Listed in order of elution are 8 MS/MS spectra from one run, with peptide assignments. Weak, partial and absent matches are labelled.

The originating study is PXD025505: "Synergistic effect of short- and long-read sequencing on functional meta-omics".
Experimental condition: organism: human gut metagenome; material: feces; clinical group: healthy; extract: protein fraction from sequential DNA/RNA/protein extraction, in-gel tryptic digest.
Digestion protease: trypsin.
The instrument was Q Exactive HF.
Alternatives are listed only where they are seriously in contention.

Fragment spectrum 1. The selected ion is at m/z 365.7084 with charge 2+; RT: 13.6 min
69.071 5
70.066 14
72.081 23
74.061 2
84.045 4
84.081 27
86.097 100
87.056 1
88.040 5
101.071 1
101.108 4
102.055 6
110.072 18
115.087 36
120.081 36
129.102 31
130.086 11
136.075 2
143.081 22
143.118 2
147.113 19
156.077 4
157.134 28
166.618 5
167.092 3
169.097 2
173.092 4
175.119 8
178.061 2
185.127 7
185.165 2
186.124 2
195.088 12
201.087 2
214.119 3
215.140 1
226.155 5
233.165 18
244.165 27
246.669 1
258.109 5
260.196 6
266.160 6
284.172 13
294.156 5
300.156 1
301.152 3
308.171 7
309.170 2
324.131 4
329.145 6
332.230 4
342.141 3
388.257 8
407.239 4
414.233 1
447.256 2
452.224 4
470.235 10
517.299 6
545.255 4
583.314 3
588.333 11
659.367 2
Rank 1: AAAEGAIK
ID confidence: 0.98
Runners-up: n/a
Precursor mass error: +0.2 ppm | Intensity explained: 49% | Specificity: one end was not made by the enzyme
Annotation:
  84.045 imm(E-H2O)
  84.081 imm(K-NH3)
  86.097 imm(L/I)
  101.108 imm(K)
  102.055 imm(E)
  115.087 a2
  129.102 y1-H2O
  130.086 y1-NH3
  143.081 b2
  147.113 y1
  186.124 a3
  214.119 b3
  258.109 internal AEG
  260.196 y2
  329.145 internal AAEG
  388.257 y4
  517.299 y5
  588.333 y6
  659.367 y7

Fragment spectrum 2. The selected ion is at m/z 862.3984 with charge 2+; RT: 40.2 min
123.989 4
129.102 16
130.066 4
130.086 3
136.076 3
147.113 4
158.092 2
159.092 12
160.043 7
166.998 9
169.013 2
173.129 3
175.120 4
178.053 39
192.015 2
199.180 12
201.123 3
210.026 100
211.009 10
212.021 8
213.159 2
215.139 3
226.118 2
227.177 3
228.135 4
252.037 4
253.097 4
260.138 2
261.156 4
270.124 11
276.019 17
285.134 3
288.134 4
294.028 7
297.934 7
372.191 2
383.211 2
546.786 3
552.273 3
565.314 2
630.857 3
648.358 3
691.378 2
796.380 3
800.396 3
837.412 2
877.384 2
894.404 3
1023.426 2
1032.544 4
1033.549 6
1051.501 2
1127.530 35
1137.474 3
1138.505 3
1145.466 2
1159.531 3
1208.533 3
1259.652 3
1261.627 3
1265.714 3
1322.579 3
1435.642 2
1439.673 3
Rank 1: WTINANENNNYQNK via the M+1 peak
ID confidence: 0.98
Runners-up: n/a
Intensity explained: 19%
Annotation:
  129.102 y1-H2O
  130.086 y1-NH3
  136.076 imm(Y)
  147.113 y1
  159.092 imm(W)
  260.138 a2
  261.156 y2
  270.124 b2-H2O
  288.134 b2
  372.191 y3-NH3
  383.211 b3-H2O
  552.273 y4
  877.384 y7-NH3
  894.404 y7
  1137.474 y9
  1208.533 y10
  1322.579 y11
  1435.642 y12

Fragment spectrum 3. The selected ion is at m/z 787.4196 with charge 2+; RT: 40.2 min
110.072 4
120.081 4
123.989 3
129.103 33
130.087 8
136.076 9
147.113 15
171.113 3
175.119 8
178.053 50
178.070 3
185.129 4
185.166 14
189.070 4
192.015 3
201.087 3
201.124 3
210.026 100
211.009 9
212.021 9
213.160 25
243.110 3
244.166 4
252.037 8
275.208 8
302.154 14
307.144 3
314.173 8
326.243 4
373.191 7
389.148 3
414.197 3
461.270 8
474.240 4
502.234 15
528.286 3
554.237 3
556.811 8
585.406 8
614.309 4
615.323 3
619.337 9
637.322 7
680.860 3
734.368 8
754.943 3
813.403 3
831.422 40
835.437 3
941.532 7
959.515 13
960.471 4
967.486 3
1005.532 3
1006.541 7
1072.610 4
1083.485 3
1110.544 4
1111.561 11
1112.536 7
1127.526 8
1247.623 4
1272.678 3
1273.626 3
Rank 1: GMIAEIKPN[Deamidated]GTNTVK
ID confidence: 0.99
Runners-up: n/a
Precursor mass error: +4.1 ppm | Intensity explained: 35%
Annotation:
  129.103 y1-H2O
  130.087 y1-NH3
  147.113 y1
  189.070 b2
  302.154 b3
  314.173 internal IAE
  373.191 b4
  461.270 y4
  474.240 a5
  502.234 b5
  528.286 y10-NH3++
  614.309 b12++
  615.323 b6
  619.337 y6
  734.368 y7
  813.403 y8-H2O
  831.422 y8
  959.515 y9
  1072.610 y10
  1272.678 y12

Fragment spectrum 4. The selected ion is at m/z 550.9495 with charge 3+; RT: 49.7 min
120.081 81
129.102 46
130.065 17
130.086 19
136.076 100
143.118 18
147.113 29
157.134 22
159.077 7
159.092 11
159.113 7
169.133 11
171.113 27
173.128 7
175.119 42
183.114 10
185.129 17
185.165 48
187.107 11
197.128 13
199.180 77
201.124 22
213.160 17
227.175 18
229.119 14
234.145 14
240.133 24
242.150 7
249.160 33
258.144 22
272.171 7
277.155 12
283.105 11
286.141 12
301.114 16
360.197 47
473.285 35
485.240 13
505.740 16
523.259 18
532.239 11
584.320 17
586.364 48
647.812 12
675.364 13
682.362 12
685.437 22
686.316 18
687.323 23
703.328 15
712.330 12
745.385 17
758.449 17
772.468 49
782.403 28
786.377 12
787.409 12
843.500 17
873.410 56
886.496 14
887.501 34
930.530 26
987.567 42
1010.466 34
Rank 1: LIEGNIHSSDVFYR via the M+1 peak
ID confidence: 0.99
Runners-up: n/a
Intensity explained: 34%
Annotation:
  120.081 imm(F)
  136.076 imm(Y)
  175.119 y1
  199.180 a2
  227.175 b2
  283.105 internal EGN-H2O
  301.114 internal EGN
  505.740 y8++
  584.320 y4
  647.812 y11++
  703.328 y12-H2O++
  712.330 y12++
  786.377 y6
  873.410 y7
  1010.466 y8

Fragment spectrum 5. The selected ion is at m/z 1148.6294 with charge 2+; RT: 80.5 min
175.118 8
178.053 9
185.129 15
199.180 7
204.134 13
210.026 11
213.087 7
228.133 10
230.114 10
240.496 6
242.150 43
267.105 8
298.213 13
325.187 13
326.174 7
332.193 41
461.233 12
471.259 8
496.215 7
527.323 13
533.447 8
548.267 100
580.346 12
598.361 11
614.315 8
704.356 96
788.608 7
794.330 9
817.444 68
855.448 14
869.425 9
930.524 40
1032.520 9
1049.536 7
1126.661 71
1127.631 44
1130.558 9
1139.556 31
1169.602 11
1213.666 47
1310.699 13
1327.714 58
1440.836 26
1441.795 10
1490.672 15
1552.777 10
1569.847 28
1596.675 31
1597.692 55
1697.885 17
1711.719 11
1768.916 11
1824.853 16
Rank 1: ALATQIQNAAVPALWIQTETR via the M+1 peak
ID confidence: 0.35
Runners-up: n/a
Annotation:
  175.118 y1
  185.129 b2
  580.346 b6-H2O
  598.361 b6
  1569.847 y14
  1697.885 y15

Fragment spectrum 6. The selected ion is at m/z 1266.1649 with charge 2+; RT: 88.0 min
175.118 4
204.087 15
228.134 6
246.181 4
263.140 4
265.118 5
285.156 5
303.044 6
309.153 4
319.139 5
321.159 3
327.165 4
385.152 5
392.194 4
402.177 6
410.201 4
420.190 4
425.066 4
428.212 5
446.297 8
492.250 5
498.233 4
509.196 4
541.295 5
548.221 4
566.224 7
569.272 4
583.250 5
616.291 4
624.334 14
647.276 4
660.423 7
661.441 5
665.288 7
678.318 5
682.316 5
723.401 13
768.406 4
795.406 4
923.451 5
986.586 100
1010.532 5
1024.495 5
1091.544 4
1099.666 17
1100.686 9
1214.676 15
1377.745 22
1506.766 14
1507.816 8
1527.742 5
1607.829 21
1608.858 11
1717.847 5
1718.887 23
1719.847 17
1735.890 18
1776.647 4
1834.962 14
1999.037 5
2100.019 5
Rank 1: INGFTYVQTEYDIPTQTLTVVK via the M+1 peak
ID confidence: 0.99
Runners-up: n/a
Intensity explained: 59%
Annotation:
  228.134 b2
  246.181 y2
  265.118 internal TY
  285.156 b3
  309.153 internal PTQ-H2O
  319.139 internal NGF
  327.165 internal PTQ
  428.212 internal PTQT
  446.297 y4
  541.295 internal PTQTL
  660.423 y6
  678.318 b6-H2O
  795.406 b7
  923.451 b8
  986.586 y9
  1024.495 b9
  1099.666 y10
  1214.676 y11
  1377.745 y12
  1506.766 y13
  1607.829 y14
  1718.887 y15-NH3
  1735.890 y15
  1834.962 y16

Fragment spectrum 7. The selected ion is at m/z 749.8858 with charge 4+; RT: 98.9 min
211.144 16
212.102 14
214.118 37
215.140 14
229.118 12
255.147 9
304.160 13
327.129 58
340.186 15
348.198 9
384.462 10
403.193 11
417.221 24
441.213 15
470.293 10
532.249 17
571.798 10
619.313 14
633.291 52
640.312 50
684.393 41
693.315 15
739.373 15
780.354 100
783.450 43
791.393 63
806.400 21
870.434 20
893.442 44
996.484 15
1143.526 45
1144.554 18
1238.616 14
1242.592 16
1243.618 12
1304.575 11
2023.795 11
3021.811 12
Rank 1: LDKIDVVPNDFGTPLEVFEQVAQHER via the M+1 peak
ID confidence: 0.85
Runners-up: n/a
Intensity explained: 49%
Annotation:
  229.118 b2
  304.160 y2
  327.129 internal PND
  340.186 b3-NH3
  403.193 internal FGTP
  441.213 y3
  470.293 b4
  640.312 y5
  684.393 b6
  739.373 y6
  783.450 b7
  791.393 y13++
  870.434 y15++
  996.484 y8
  1143.526 y9
  1238.616 b11-H2O
  1242.592 y10

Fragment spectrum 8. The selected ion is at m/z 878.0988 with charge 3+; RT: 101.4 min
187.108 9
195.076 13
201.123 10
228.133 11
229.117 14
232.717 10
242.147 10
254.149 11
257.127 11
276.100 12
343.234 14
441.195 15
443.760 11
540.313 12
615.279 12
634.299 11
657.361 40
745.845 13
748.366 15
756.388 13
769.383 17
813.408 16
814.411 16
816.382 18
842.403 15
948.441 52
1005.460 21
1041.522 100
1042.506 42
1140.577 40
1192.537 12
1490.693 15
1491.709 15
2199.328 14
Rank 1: ERLDELGIDVPTTWEELSDAVDK via the M+2 peak
ID confidence: 0.90
Runners-up: n/a
Intensity explained: 49%
Annotation:
  201.123 internal LS
  229.117 internal LD
  634.299 y6
  745.845 y13++
  756.388 b6
  813.408 b7
  814.411 b7 13C
  1005.460 y9
  1041.522 b9
  1042.506 b18++
  1140.577 b10
  1490.693 y13
  1491.709 y13 13C